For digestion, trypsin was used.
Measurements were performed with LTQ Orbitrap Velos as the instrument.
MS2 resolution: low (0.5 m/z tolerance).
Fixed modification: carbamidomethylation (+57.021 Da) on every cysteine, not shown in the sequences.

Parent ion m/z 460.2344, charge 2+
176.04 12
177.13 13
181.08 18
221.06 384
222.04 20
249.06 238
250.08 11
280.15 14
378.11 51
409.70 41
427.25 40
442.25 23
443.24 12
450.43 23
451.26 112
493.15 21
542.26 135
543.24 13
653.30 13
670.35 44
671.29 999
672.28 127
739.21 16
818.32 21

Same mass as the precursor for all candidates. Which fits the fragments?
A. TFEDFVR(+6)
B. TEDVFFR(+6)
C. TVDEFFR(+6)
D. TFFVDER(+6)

A fits best.

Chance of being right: 99%
Peak labels: 181.08 is y1 | 221.06 is a2 | 249.06 is b2 | 280.15 is y2 | 378.11 is b3 | 409.70 is y6(2+) | 427.25 is y3 | 451.26 is prec-H2O(2+) | 493.15 is b4 | 542.26 is y4 | 543.24 is y4 M+1 | 653.30 is y5-H2O | 671.29 is y5 | 672.28 is y5 M+1 | 818.32 is y6